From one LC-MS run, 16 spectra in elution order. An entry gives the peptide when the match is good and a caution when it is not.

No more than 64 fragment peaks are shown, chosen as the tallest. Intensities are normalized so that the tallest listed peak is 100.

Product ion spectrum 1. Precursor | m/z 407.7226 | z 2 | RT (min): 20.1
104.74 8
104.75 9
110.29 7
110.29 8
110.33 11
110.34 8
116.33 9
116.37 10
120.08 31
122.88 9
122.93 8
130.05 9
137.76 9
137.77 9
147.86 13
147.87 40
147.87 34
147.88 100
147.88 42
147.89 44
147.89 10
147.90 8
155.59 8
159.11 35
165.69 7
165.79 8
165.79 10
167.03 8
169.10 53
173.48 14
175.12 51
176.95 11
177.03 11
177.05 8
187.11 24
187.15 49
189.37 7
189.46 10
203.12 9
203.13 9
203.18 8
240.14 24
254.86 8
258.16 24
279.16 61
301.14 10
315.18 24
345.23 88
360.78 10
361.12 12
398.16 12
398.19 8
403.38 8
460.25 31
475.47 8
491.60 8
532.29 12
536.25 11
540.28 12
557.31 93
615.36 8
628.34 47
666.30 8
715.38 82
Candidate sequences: {"VSAPDGLR": "very likely, 90%"}
From protein: Thiamine pyrophosphate-requiring enzyme (DVU_3293, Q725Y1)
Residues: 501-508
Measured neutral mass: 813.431 Da
Fragment annotation:
159.11,a2+
169.10,b2-H2O+
175.12,y1+
187.11,b2+
240.14,b3-H2O+
279.16,y5++
345.23,y3+
460.25,y4+
540.28,y5-NH3+
557.31,y5+
628.34,y6+
715.38,y7+

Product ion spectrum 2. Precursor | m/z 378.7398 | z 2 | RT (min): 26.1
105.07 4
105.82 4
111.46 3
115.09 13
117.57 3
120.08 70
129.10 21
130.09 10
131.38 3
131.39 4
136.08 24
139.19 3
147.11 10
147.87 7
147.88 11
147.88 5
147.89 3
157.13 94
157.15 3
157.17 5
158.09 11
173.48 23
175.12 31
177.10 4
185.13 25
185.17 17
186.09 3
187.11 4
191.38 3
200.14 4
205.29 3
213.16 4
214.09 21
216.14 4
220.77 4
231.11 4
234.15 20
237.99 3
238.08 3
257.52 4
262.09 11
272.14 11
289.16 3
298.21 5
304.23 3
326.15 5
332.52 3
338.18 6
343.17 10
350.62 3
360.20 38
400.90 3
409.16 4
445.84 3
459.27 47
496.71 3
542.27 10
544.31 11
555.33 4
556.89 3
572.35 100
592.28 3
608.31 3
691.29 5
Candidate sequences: {"AILVANR": "very likely, 85%"}
From protein: Pyruvate carboxylase (DVU_1834, Q72B06)
Residues: 8-14
Measured neutral mass: 755.465 Da
Fragment annotation:
157.13,a2+
158.09,y1-NH3+
175.12,y1+
185.13,b2+
185.17,int. LV-CO
186.09,int. AN
213.16,int. LV
272.14,y2-NH3+
289.16,y2+
298.21,b3+
343.17,y3-NH3+
360.20,y3+
459.27,y4+
555.33,y5-NH3+
572.35,y5+

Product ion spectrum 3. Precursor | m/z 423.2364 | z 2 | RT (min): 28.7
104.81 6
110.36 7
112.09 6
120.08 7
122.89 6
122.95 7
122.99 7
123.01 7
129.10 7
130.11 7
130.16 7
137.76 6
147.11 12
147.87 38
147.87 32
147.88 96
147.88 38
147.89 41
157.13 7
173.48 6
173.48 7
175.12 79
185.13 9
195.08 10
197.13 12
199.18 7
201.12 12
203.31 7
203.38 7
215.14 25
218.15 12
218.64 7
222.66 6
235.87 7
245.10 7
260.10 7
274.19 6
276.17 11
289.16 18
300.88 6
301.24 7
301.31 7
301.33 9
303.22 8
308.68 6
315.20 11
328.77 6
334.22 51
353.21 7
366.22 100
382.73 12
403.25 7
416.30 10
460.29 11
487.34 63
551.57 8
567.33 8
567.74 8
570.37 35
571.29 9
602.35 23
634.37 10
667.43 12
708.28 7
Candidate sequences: {"NPM(+15.99)AIKR": "very likely, 95%"}
From protein: Chaperonin GroEL (groEL, Q72AL6)
Residues: 112-118
Measured neutral mass: 844.458 Da
Fragment annotation:
112.09,imm. R-NH3
175.12,y1+
195.08,b2-NH3+
303.22,y2+
334.22,y6-CH4SO++
366.22,y6++
416.30,y3+
487.34,y4+
570.37,y5-CH4SO+
634.37,y5+
667.43,y6-CH4SO+

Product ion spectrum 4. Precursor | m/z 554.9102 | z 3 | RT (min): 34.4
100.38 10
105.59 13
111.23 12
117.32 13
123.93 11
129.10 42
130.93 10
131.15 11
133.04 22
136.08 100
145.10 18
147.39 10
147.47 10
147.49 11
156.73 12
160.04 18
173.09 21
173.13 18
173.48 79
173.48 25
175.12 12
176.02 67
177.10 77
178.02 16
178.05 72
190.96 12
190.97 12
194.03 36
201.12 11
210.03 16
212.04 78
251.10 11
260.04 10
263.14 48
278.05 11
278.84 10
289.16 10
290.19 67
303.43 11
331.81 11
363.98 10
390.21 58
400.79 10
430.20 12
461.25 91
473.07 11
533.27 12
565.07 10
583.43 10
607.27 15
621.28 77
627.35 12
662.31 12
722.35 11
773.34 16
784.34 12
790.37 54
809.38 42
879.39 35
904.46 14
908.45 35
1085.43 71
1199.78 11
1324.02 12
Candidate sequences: {"ATNYKGEDYC(+57.02)ATNR": "near certain, 99%"}
From protein: Adenylyl-sulphate reductase, alpha subunit (aprA, Q72DT2)
Residues: 301-314
Measured neutral mass: 1661.709 Da
Fragment annotation:
133.04,imm. C(cam)
136.08,imm. Y
145.10,a2+
173.09,b2+
175.12,y1+
289.16,y2+
390.21,y3+
430.20,int. KGED
461.25,y4+
607.27,y10++
621.28,y5+
784.34,y6+
879.39,b8+
1085.43,y9+

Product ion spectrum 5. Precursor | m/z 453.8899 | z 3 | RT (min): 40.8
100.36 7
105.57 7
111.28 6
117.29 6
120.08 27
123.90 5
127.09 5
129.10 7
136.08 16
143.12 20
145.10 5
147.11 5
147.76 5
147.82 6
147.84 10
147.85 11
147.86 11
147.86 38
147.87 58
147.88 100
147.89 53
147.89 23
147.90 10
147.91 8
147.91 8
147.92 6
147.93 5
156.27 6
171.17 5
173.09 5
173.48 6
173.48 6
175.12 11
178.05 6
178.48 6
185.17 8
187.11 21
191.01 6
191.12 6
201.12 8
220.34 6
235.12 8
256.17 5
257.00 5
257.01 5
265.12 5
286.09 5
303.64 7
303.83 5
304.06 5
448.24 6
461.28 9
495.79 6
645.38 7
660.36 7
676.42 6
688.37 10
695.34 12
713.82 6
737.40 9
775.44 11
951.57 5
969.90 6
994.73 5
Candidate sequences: no peptide assigned
Measured neutral mass: 1358.648 Da

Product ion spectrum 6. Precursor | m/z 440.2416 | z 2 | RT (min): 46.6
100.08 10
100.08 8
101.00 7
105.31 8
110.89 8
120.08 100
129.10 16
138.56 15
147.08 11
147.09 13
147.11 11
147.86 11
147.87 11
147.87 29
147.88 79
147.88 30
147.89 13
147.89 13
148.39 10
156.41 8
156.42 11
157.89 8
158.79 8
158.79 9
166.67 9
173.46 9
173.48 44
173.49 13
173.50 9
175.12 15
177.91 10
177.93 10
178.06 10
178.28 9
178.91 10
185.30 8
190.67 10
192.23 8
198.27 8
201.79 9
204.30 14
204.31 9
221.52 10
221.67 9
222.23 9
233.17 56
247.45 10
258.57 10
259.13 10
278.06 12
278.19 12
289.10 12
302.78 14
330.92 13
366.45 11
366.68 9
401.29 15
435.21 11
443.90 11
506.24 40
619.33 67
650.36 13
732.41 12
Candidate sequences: {"FLIAC(+57.02)GAK": "very likely, 90%"}
From protein: UDP-N-acetylglucosamine 1-carboxyvinyltransferase (murA, Q726D3)
Residues: 196-203
Measured neutral mass: 878.469 Da
Fragment annotation:
120.08,imm. F
129.10,y1-H2O+
147.11,y1+
233.17,a2+
289.10,int. AC(+57.02)G
435.21,y4+
506.24,y5+
619.33,y6+
732.41,y7+

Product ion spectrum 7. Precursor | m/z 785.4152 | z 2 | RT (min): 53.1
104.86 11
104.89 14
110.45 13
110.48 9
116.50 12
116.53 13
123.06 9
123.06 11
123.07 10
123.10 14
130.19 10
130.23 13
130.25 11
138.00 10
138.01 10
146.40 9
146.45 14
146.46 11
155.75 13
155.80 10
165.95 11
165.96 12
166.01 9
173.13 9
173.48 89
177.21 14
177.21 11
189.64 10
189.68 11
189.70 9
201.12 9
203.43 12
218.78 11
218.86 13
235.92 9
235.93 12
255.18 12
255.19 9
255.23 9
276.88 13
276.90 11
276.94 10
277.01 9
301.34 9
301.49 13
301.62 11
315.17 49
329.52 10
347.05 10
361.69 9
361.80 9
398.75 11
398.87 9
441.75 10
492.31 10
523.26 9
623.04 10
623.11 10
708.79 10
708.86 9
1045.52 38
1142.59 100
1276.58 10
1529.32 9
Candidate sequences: {"TVNLPNNATIEDIR": "toss-up, 60%"}
Measured neutral mass: 1568.816 Da
Fragment annotation:
173.13,a2+
201.12,b2+
315.17,b3+
1142.59,y10+

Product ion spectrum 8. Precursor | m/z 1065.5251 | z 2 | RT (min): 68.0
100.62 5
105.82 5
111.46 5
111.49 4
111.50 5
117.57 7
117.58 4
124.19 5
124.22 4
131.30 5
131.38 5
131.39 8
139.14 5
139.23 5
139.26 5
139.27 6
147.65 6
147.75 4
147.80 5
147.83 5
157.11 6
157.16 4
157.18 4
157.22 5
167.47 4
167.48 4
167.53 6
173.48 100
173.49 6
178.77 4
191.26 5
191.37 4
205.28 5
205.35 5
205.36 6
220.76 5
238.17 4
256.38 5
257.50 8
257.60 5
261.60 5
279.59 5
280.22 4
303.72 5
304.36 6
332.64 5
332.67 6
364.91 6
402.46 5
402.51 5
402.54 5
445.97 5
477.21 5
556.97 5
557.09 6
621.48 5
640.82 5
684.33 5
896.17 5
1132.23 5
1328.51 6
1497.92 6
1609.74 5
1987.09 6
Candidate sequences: unidentified
Measured neutral mass: 2129.036 Da

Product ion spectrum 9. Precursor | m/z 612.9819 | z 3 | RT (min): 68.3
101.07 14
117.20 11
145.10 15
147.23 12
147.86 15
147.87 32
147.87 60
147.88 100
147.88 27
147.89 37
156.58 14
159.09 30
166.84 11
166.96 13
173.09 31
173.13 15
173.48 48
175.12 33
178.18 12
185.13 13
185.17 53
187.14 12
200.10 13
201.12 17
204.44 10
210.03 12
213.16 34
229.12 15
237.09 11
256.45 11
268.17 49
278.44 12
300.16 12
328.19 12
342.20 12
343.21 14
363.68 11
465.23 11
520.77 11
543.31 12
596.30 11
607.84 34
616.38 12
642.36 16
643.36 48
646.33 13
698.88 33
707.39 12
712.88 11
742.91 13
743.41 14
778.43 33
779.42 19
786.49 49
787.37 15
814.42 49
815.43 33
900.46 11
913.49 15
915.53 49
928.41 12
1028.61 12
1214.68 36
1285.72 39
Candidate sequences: {"LVEAWAESTAHAVEAPR": "very likely, 90%"}
From protein: Peptidase, M16 family, putative (DVU_2379, Q729H2)
Residues: 511-527
Measured neutral mass: 1835.924 Da
Fragment annotation:
159.09,imm. W
175.12,y1+
185.17,a2+
213.16,b2+
342.20,b3+
343.21,y3+
642.36,y6+
779.42,y7+

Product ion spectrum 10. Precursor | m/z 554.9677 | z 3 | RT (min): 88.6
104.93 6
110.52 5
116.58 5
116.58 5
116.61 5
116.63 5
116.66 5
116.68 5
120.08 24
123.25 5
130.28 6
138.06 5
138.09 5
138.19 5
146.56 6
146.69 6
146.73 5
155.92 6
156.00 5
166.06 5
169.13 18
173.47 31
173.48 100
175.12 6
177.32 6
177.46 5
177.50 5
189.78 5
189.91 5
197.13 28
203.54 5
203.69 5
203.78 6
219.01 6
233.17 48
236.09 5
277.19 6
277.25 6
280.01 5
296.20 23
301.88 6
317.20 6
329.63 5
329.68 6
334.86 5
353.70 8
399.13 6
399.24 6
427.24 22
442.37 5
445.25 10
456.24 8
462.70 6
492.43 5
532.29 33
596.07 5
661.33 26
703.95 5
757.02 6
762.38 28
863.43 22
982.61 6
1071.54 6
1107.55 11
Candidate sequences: {"FIPVVMLTTESQAAR": "near certain, 99%"}
From protein: Chemotaxis protein CheY (cheY-1, Q72BP1)
Residues: 75-89
Measured neutral mass: 1661.881 Da
Fragment annotation:
120.08,imm. F
175.12,y1+
233.17,a2+
296.20,int. PVV
317.20,y3+
427.24,int. PVVM
445.25,y4+
532.29,y5+
661.33,y6+
762.38,y7+
863.43,y8+
1107.55,y10+

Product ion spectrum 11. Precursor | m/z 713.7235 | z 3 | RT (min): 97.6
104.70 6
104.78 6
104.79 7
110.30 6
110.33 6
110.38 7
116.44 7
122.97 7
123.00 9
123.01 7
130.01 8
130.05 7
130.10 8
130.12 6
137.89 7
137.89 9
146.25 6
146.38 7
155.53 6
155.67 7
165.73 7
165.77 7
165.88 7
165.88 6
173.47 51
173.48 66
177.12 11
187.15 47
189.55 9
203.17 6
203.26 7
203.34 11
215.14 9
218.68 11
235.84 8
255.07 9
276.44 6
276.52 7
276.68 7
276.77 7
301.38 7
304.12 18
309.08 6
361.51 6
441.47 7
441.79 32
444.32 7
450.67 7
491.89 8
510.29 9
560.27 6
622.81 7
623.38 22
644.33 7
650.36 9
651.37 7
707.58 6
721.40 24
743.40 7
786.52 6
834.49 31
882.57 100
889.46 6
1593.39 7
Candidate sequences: {"TIETAQVDADNVPELVALIK": "very likely, 90%"}
From protein: Saccharopine dehydrogenase (lys1, Q72F00)
Residues: 54-73
Measured neutral mass: 2138.149 Da
Fragment annotation:
187.15,y3++
215.14,b2+
441.79,y8++
444.32,y4+
510.29,int. PELVA
623.38,int. PELVAL
644.33,b6+
743.40,b7+
882.57,y8+

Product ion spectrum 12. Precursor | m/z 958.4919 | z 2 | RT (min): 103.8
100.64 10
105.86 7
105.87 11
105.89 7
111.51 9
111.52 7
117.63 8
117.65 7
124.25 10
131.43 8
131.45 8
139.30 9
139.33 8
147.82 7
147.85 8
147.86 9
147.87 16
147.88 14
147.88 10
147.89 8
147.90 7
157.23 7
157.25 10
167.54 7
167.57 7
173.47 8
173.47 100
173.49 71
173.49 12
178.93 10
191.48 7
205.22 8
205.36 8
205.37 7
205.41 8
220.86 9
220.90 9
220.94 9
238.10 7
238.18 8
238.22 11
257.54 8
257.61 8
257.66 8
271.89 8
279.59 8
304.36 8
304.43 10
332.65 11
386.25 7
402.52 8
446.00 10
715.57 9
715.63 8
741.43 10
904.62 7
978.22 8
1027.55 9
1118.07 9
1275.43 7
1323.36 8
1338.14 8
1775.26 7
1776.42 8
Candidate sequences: {"LFGEALEEASQGPVEALR": "toss-up, 60%"}
Measured neutral mass: 1914.969 Da
Fragment annotation:
741.43,y7+
1027.55,y10+

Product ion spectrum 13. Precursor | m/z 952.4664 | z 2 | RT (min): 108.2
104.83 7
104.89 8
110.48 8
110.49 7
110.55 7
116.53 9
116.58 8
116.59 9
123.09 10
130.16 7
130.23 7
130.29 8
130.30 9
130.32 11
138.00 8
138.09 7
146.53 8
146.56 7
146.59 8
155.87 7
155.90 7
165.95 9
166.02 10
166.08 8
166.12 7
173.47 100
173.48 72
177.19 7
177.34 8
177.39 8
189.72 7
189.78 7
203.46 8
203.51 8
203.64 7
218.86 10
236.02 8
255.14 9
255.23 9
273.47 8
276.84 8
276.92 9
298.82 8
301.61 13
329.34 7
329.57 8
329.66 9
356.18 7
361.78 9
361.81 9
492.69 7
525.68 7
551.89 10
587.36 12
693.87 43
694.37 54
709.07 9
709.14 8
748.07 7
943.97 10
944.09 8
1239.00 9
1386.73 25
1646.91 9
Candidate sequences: {"DSDSLPPYDVLDGILER": "toss-up, 40%"}
Measured neutral mass: 1902.918 Da
Fragment annotation:
587.36,y5+
693.87,y12++
694.37,y12++ 13C
1386.73,y12+

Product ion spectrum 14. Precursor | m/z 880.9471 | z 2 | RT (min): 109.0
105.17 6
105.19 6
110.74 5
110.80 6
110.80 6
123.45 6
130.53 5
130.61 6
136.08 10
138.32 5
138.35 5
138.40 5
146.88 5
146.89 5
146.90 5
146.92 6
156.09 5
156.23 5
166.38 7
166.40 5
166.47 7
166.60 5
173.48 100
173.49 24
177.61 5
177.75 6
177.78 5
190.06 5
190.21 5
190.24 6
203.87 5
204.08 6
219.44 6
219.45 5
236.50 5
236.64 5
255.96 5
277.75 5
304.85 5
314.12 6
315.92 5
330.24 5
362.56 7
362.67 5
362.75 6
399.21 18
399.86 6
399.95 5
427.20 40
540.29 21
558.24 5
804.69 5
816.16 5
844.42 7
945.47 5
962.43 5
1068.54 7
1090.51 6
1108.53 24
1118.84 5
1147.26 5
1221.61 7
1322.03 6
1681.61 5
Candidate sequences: {"(-17.03)-QMALLIYTATHSSDVK": "very likely, 90%"}
From protein: Small ribosomal subunit protein bS18 (rpsR, Q72DH2)
Residues: 67-82
Measured neutral mass: 1759.880 Da
Fragment annotation:
136.08,imm. Y
314.12,b3+
399.21,a4+
427.20,b4+
540.29,b5+
844.42,y8+
945.47,y9+
1090.51,y10-H2O+
1108.53,y10+
1221.61,y11+

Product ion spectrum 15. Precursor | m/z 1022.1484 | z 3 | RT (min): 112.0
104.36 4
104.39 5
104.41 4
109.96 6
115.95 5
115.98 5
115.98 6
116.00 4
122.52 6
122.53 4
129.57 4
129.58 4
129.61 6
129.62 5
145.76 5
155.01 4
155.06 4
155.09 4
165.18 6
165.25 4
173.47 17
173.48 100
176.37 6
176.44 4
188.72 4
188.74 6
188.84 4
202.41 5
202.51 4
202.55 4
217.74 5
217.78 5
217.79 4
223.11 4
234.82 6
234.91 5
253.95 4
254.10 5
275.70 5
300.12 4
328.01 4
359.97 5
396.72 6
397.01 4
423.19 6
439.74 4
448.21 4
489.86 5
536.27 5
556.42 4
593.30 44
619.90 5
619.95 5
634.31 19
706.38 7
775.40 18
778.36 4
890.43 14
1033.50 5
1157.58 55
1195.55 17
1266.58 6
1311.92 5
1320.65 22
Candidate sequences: {"EAGPSTPVEVQGFDGVVEAGEEFVSVADDK": "toss-up, 60%"}
Measured neutral mass: 3063.423 Da
Fragment annotation:
448.21,y4+
634.31,y6+
1195.55,y11+
1266.58,y12+

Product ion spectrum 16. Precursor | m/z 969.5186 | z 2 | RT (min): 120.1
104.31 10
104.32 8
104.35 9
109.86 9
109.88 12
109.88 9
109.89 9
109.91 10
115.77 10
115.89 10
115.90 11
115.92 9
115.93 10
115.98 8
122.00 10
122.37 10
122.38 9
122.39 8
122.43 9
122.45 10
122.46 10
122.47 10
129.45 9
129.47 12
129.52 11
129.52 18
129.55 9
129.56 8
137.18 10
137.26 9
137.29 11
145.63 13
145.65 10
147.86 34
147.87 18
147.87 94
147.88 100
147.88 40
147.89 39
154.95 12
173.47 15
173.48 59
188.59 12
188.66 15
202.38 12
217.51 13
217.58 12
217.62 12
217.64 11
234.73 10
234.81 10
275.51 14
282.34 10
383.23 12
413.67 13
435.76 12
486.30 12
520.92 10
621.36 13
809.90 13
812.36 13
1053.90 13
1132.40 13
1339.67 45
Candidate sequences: {"TTAVLLPMAMLC(+57.02)LAGFTK": "toss-up, 45%"}
Measured neutral mass: 1937.023 Da
Fragment annotation:
486.30,b5+
1339.67,y12+

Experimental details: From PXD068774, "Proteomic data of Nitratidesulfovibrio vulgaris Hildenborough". This one is from Nitratidesulfovibrio vulgaris str. Hildenborough. The study examines how the sulfonamide antibiotic sulfamethoxazole (SMX) affects the physiology and proteome of the sulfate-reducing bacterium Nitratidesulfovibrio vulgaris Hildenborough, which transforms SMX anaerobically. Triplicate cultures grown on hydrogen plus acetate with sulfate, with or without 100 µM SMX, and SMX cultures grown with lactate and sulfate were harvested in stationary phase for label-free shotgun proteomics. Cell pellets freeze-thaw lysed, deoxycholate, DTT/IAA, in-solution trypsin digestion, BSA spike, C18 ziptip desalting; nanoLC C18 120-min gradient, Orbitrap Fusion positive mode, CID MS2 in ion trap, label-free. Conditions of this sample: strain: Hildenborough DSM 644; material: whole cell pellet; treatment: no sulfamethoxazole; dose: 0 µM; medium: hydrogen, acetate, sulfate; time: day 31, late stationary phase; extract: tryptic digest of crude extract. Enzymatic digestion was performed using trypsin. Measured on Orbitrap Fusion (HCD).